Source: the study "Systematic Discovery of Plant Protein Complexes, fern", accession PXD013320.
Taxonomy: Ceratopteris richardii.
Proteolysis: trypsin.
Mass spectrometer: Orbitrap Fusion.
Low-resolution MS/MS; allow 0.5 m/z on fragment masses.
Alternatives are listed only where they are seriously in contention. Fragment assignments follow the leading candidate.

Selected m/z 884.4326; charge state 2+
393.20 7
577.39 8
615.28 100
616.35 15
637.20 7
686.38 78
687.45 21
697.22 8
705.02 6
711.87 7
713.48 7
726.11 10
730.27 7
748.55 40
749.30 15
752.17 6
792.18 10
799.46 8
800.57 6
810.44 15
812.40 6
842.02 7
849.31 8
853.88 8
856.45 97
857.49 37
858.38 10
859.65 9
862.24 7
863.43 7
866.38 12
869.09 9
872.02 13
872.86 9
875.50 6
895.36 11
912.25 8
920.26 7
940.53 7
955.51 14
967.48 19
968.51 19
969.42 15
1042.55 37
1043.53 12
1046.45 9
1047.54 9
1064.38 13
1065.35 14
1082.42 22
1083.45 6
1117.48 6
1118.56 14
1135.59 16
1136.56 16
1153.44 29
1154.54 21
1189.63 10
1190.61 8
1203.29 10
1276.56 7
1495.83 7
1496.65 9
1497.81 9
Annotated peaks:
- y5, 615.28
- y6, 686.38
- y7, 799.46
- y8, 856.45
- y9, 955.51
- y10, 1042.55
- y11, 1189.63
- y12, 1276.56
- b6, 726.11
- b8, 912.25
- b10, 1082.42
- b11, 1153.44
- b8-NH3, 895.36
- b10-H2O, 1064.38
- b10-NH3, 1065.35
- prec-H2O++, 875.50
- y5 isotope, 616.35
- y6 isotope, 687.45
- y8 isotope, 857.49
- y10 isotope, 1043.53
- b10 isotope, 1083.45
- b11 isotope, 1154.54
- y11 isotope, 1190.61
Proposed peptide: FDDNSFSVGLAPETLR - firm
Modifications: none
Formula: C78H118N20O27
Calculated mass: 1766.8475 Da
Intensity explained: 58%
Bond coverage: 8 of 15
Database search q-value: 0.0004
Protein's organism: Ceratopteris richardii
Neutral mass: 1766.851 Da